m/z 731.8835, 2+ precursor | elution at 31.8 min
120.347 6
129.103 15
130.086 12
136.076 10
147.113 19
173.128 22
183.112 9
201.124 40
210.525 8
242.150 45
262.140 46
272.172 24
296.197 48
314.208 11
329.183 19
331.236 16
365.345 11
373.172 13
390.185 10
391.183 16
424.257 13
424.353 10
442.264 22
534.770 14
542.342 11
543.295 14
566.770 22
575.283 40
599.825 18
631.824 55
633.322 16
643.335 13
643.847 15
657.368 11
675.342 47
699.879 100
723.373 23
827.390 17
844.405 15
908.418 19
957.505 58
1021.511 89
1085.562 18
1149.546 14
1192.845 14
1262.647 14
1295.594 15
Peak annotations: 147.113 = y1; 262.140 = y2; 391.183 = y3; 633.322 = y5; 908.418 = y7; 575.283 = y9++; 1262.647 = y10; 631.824 = y10++; 675.342 = y11++; 201.124 = b2; 314.208 = b3; 442.264 = b4; 129.103 = y1-H2O; 130.086 = y1-NH3; 373.172 = y3-H2O; 957.505 = y8-CH4SO; 1085.562 = y9-CH4SO; 566.770 = y9-NH3++; 599.825 = y10-CH4SO++; 183.112 = b2-H2O; 296.197 = b3-H2O; 424.257 = b4-H2O; 173.128 = a2; 699.879 = precursor-CH4SO++; 723.373 = precursor-NH3++; 242.150 = int IQ; 329.183 = int SIQ
Proposed peptide: LSIQLQM[Oxidation]NKEDK
Estimated confidence: near certain
Not ruled out: none close
Mods: oxidation on M7 | Calculated mass: 1461.7497 Da | Mass error: +1.9 ppm | Species: Homo sapiens | Observed mass: 1461.752 Da | Residues the ladder does not order: Q6-M7, N8-K9

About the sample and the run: This sample is of Homo sapiens origin. Enzymatic digestion was performed using trypsin. Precursor fragmentation: HCD.